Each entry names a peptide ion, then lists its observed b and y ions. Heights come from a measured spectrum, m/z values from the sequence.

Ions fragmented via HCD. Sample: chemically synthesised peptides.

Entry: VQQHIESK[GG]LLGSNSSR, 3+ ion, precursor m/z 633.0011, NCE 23
> 175.119:3 = y1
> 228.134:9 = b2
> 262.151:2 = y2
> 349.183:3 = y3
> 356.193:3 = b3
> 360.685:5 = y7++
> 417.227:3 = y8++
> 463.226:5 = y4
> 532.778:11 = b8++
> 550.258:14 = y5
> 581.812:6 = y10++
> 589.320:51 = b9++
> 606.336:9 = b5
> 607.279:100 = y6
> 645.862:79 = b10++
> 674.373:9 = b11++
> 702.876:3 = y12++
> 717.889:3 = b12++
> 720.363:56 = y7
> 735.378:12 = b6
> 771.405:6 = y13++
> 818.426:6 = b14++
> 822.410:5 = b7
> 833.448:16 = y8
> 835.434:14 = y14++
> 1064.548:3 = b8
> 1177.632:3 = b9

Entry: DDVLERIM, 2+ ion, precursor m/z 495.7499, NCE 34
> 150.058:7 = y1
> 231.061:37 = b2
> 263.142:2 = y2
> 330.130:17 = b3
> 331.189:2 = y5++
> 419.243:15 = y3
> 443.214:1 = b4
> 548.286:58 = y4
> 661.370:100 = y5
> 728.357:7 = b6
> 760.439:21 = y6
> 841.441:1 = b7

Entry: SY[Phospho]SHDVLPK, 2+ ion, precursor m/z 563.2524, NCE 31
> 147.113:16 = y1
> 244.166:100 = y2
> 331.069:17 = b2
> 335.597:2 = b5++
> 354.706:2 = y6++
> 357.250:10 = y3
> 385.131:5 = b6++
> 398.222:8 = y7++
> 418.101:4 = b3
> 441.673:2 = b7++
> 456.318:7 = y4
> 519.736:5 = y8++
> 555.160:9 = b4
> 571.345:7 = y5
> 670.187:30 = b5
> 708.404:7 = y6
> 769.255:54 = b6
> 795.436:14 = y7
> 882.339:55 = b7

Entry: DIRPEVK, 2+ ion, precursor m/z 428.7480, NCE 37
> 147.113:49 = y1
> 229.118:7 = b2
> 246.181:15 = y2
> 371.235:8 = y6++
> 385.219:32 = b3
> 472.277:5 = y4
> 482.272:8 = b4
> 611.315:100 = b5
> 628.378:9 = y5
> 710.383:6 = b6

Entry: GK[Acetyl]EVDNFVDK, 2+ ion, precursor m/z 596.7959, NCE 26
> 147.113:4 = y1
> 228.134:67 = b2
> 262.140:13 = y2
> 357.177:28 = b3
> 361.208:7 = y3
> 456.245:4 = b4
> 508.277:4 = y4
> 568.285:7 = y9++
> 571.272:1 = b5
> 622.320:10 = y5
> 737.346:29 = y6
> 832.384:2 = b7
> 836.415:48 = y7
> 931.452:2 = b8
> 965.457:100 = y8
> 1046.479:1 = b9

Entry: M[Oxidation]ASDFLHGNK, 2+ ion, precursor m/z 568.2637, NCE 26
> 147.113:10 = y1
> 219.080:63 = b2
> 261.156:8 = y2
> 306.112:11 = b3
> 318.177:49 = y3
> 358.198:2 = y6++
> 415.711:2 = y7++
> 421.139:16 = b4
> 455.236:39 = y4
> 459.227:14 = y8++
> 494.746:4 = y9++
> 495.211:3 = b9++
> 681.291:8 = b6
> 715.389:27 = y6
> 818.350:24 = b7
> 830.416:32 = y7
> 875.372:4 = b8
> 917.448:100 = y8
> 988.485:21 = y9
> 989.415:6 = b9

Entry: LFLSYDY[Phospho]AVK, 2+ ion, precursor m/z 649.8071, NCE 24
> 147.113:8 = y1
> 261.160:98 = b2
> 317.218:2 = y3
> 374.244:18 = b3
> 461.276:8 = b4
> 463.189:1 = y7++
> 519.731:32 = y8++
> 560.248:5 = y4
> 593.265:14 = y9++
> 675.275:13 = y5
> 838.338:30 = y6
> 925.370:94 = y7
> 1038.454:100 = y8
> 1152.501:2 = b9
> 1185.523:9 = y9

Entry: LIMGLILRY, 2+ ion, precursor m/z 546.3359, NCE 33
> 182.081:1 = y1
> 227.175:26 = b2
> 338.182:3 = y2
> 415.237:4 = b4
> 433.252:1 = y7++
> 451.266:8 = y3
> 528.321:2 = b5
> 564.350:14 = y4
> 677.434:7 = y5
> 734.456:43 = y6
> 865.496:100 = y7
> 978.581:6 = y8

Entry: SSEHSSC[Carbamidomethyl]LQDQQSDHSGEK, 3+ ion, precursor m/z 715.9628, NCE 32
> 147.113:15 = y1
> 333.177:15 = y3
> 388.137:15 = b7++
> 420.209:44 = y4
> 441.173:41 = b4
> 528.205:15 = b5
> 566.222:44 = b10++
> 672.295:15 = y6
> 759.327:100 = y7
> 775.268:73 = b7
> 853.358:59 = y15++
> 887.385:27 = y8
> 888.352:93 = b8
> 1016.410:24 = b9
> 1130.471:63 = y10
> 1131.437:68 = b10
> 1387.554:20 = b12

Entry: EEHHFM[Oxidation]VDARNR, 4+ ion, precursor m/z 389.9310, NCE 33
> 175.119:6 = y1
> 258.654:100 = y4++
> 267.109:2 = b4++
> 289.162:5 = y2
> 316.167:4 = y5++
> 365.701:8 = y6++
> 387.858:1 = y9+++
> 396.151:2 = b3
> 439.219:2 = y7++
> 533.210:1 = b4
> 581.283:2 = y9++

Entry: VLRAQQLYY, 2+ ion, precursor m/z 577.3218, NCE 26
> 182.081:19 = y1
> 213.160:1 = b2
> 345.145:29 = y2
> 348.711:17 = b6++
> 369.261:3 = b3
> 405.253:14 = b7++
> 486.785:3 = b8++
> 568.357:8 = b5
> 696.415:40 = b6
> 809.499:100 = b7
> 941.484:4 = y7
> 972.562:39 = b8
> 1054.568:1 = y8

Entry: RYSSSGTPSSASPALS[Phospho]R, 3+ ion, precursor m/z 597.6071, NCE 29
> 175.119:6 = y1
> 312.149:9 = y5++
> 370.172:6 = b7++
> 526.742:12 = y10++
> 581.268:5 = b5
> 584.765:5 = b12++
> 623.291:31 = y5
> 638.289:12 = b6
> 710.323:19 = y6
> 739.337:100 = b7
> 781.360:10 = y7
> 868.392:7 = y8
> 923.422:7 = b9
> 955.424:8 = y9
> 1010.454:6 = b10
> 1052.477:4 = y10
> 1081.491:6 = b11
> 1168.523:4 = b12

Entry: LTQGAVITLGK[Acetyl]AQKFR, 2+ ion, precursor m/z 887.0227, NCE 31
> 175.119:5 = y1
> 215.139:5 = b2
> 322.187:6 = y2
> 400.219:5 = b4
> 471.256:15 = b5
> 570.325:13 = b6
> 578.341:5 = y4
> 602.364:11 = y10++
> 649.378:6 = y5
> 651.898:6 = y11++
> 683.409:4 = b7
> 687.417:3 = y12++
> 715.928:11 = y13++
> 779.957:20 = y14++
> 819.484:6 = y6
> 830.481:13 = y15++
> 876.505:61 = y7
> 989.589:34 = y8
> 1090.637:98 = y9
> 1203.721:100 = y10
> 1302.789:45 = y11
> 1373.826:6 = y12
> 1430.848:28 = y13